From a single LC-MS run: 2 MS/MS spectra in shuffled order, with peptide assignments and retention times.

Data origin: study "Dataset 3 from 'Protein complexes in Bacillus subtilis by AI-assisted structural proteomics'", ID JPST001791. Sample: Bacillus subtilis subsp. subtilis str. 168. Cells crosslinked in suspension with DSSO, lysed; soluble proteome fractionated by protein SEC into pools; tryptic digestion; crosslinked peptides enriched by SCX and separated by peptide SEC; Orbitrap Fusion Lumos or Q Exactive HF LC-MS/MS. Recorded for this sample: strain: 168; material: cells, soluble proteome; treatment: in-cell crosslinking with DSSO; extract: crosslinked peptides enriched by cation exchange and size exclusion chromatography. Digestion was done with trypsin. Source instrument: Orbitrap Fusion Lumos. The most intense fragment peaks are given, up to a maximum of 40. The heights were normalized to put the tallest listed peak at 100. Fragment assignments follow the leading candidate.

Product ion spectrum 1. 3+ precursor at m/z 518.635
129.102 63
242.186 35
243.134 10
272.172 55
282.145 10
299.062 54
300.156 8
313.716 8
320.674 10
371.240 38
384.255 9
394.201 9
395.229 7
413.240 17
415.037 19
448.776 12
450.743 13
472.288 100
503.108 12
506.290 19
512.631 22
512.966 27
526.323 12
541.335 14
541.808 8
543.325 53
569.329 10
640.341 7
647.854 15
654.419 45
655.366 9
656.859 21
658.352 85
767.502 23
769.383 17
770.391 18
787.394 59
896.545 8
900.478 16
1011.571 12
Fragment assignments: 272.172 (y2) | 371.240 (y3) | 472.288 (y4) | 543.325 (y5) | 658.352 (y6) | 787.394 (y7) | 394.201 (y7²⁺) | 900.478 (y8) | 450.743 (y8²⁺) | 656.859 (y12²⁺) | 242.186 (b2) | 541.335 (b5) | 654.419 (b6) | 767.502 (b7) | 384.255 (b7²⁺) | 896.545 (b8) | 448.776 (b8²⁺) | 1011.571 (b9) | 506.290 (b9²⁺) | 541.808 (b10²⁺) | 640.341 (y6-H2O) | 320.674 (y6-H2O²⁺) | 769.383 (y7-H2O) | 647.854 (y12-H2O²⁺) | 512.631 (prec-H2O³⁺) | 243.134 (internal-LE) | 282.145 (internal-PTT-H2O) | 300.156 (internal-PTT) | 413.240 (internal-PTTI) | 526.323 (internal-PTTIL) | 655.366 (internal-PTTILE) | 512.966 (prec-H2O³⁺ M+1)
Ranking:
#1 LKPTTILEDATVPR (99%)
RT (min): 55.8

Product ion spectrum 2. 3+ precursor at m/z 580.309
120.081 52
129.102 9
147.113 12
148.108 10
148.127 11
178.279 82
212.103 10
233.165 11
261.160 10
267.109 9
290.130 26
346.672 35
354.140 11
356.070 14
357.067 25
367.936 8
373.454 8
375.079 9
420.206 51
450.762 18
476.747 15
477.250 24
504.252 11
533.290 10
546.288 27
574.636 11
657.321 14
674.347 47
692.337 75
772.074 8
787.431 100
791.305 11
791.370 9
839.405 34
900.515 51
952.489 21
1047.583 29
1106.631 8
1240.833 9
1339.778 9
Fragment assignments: 147.113 (y1) | 546.288 (y5) | 674.347 (y6) | 787.431 (y7) | 900.515 (y8) | 450.762 (y8²⁺) | 1047.583 (y9) | 267.109 (b2) | 354.140 (b3) | 290.130 (b5²⁺) | 692.337 (b6) | 346.672 (b6²⁺) | 839.405 (b7) | 420.206 (b7²⁺) | 952.489 (b8) | 476.747 (b8²⁺) | 533.290 (b9²⁺) | 129.102 (y1-H2O) | 657.321 (y6-NH3) | 574.636 (prec-NH3³⁺) | 233.165 (internal-IF-CO) | 261.160 (internal-IF) | 120.081 (imm F)
Ranking:
#1 HESPQIFIIQNGEVK (99%)
RT (min): 54.8